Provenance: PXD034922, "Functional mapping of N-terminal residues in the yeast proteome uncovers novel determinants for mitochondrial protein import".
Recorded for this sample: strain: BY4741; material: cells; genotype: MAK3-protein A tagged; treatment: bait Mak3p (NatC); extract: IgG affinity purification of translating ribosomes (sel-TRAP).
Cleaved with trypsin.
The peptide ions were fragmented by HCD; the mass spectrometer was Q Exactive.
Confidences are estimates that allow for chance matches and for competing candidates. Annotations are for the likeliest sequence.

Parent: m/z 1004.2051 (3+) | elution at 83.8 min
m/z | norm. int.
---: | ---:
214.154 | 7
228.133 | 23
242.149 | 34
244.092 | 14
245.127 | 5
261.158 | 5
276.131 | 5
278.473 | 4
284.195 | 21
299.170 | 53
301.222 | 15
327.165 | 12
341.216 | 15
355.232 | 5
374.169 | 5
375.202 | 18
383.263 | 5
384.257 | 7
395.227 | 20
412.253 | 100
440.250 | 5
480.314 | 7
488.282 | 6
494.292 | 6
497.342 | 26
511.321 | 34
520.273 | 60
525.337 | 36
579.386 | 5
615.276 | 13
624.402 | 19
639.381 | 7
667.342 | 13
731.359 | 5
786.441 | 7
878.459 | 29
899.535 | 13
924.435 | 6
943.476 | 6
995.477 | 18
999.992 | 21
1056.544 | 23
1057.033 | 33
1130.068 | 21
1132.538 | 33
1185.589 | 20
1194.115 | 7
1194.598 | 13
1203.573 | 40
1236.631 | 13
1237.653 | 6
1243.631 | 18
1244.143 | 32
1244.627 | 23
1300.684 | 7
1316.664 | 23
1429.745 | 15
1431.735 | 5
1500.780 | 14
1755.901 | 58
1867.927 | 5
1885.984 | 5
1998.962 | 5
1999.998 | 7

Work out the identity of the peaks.
520.27 -> y(4), 667.34 -> y(5) +F, 924.44 -> y(7) +EQ, 995.48 -> y(8) +A, 1132.54 -> y(9) +H, 1203.57 -> y(10) +A, 1316.66 -> y(11) +L, 1429.75 -> y(12) +L, 1500.78 -> y(13) +A, 1755.90 -> y(16) +PSA, 878.46 -> y(16)^2+, 1998.96 -> y(18) +NE, 999.99 -> y(18)^2+, 1056.54 -> y(19)^2+ +I, 1130.07 -> y(20)^2+ +F, 1194.12 -> y(21)^2+ +Q, 1243.63 -> y(22)^2+ +V, 284.20 -> b(3) +IGL, 412.25 -> b(4) +Q, 525.34 -> b(5) +I, 624.40 -> b(6) +V, 899.54 -> b(8) +QF, 1867.93 -> y(17)-17, 1185.59 -> y(21)-17^2+, 395.23 -> b(4)-17, 1237.65 -> b(23)-17^2+, 384.26 -> a(4), 497.34 -> a(5), 214.15 -> int(LQ-28), 228.13 -> int(VQ), 242.15 -> int(LQ), 244.09 -> int(NE), 245.13 -> int(FP), 261.16 -> int(FI), 276.13 -> int(QF), 299.17 -> int(GLQ), 327.17 -> int(PSAA), 341.22 -> int(QIV), 355.23 -> int(LQI), 374.17 -> int(PFE), 375.20 -> int(VQF), 440.25 -> int(PSAAL), 488.28 -> int(IVQF), 1244.14 -> y(22)^2+ 13C

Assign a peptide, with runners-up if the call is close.
IGLQIVQFINEPSAALLAHAEQFPFEK, probability 99%